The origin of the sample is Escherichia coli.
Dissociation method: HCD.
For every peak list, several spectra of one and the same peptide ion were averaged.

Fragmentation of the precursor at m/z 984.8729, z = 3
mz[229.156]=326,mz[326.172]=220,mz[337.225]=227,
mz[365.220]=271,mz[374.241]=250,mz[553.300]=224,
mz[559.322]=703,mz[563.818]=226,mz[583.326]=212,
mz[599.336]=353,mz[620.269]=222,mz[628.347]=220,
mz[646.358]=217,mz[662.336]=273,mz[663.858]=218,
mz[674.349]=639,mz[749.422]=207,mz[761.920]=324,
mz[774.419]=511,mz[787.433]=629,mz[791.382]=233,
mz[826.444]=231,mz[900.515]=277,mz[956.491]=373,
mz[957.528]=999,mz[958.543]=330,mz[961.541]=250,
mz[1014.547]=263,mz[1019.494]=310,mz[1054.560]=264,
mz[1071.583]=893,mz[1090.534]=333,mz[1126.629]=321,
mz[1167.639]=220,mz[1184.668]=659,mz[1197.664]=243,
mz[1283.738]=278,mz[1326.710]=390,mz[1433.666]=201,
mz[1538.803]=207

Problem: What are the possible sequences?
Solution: IATFGGVQPAALAELTEVLNGLLDGQNLK, 99%

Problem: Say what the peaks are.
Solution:
- 374.241: y_3 +NLK
- 559.322: y_5 +GQ
- 674.349: y_6 +D
- 787.433: y_7 +L
- 900.515: y_8 +L
- 1071.583: y_10 +NG
- 1184.668: y_11 +L
- 1283.738: y_12 +V
- 646.358: b_7
- 774.419: b_8 +Q
- 1126.629: b_12
- 1197.664: b_13 +A
- 1326.710: b_14 +E
- 1054.560: y_10-17
- 1167.639: y_11-17
- 961.541: y_18-18^2
- 628.347: b_7-18
- 553.300: int. PAALAE

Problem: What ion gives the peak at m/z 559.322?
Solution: The annotation at m/z 559.322 is y_5, which stands for the last 5 residues (GQNLK), charge 1+.

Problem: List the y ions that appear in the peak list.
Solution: y3, y5, y6, y7, y8, y10, y11 and y12.